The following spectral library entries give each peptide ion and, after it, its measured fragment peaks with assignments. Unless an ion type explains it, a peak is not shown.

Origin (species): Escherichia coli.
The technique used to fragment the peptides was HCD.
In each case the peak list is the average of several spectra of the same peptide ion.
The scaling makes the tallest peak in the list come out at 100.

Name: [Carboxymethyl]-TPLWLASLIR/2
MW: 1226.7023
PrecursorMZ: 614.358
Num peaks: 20
86.098 100 immonium L/I
132.067 20 a1
157.135 7 int(LA-CO)
159.093 16 immonium W
175.121 32 y1
183.151 31 int(PL-CO)
185.130 6 int(LA)
211.146 22 int(PL)
229.120 37 a2
257.115 54 b2
370.200 37 b3
397.224 8 int(PLW)
488.323 14 y4
556.281 6 b4
559.361 50 y5
672.447 62 y6
858.527 76 y7
971.604 31 y8
1068.661 12 y9
1069.680 6 y9+i
Certainty: 0.99

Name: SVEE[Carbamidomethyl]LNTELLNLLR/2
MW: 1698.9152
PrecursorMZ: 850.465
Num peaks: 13
159.115 85 a2
175.121 70 y1
187.109 51 b2
316.153 31 b3
401.292 24 y3
502.222 26 b4
515.331 24 y4
741.515 32 y6
870.551 38 y7
971.589 35 y8
1068.615 23 y9-NH3
1085.631 100 y9
1198.729 51 y10
Certainty: 0.95

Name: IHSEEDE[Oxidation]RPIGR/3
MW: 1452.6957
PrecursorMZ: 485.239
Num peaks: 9
110.072 100 immonium H
175.119 31 y1
223.156 22 a2
251.150 66 b2
299.693 18 y5^2
442.276 40 y4
447.544 34 y11^3
662.300 12 y11-NH3^2
670.814 29 y11^2
Certainty: 0.99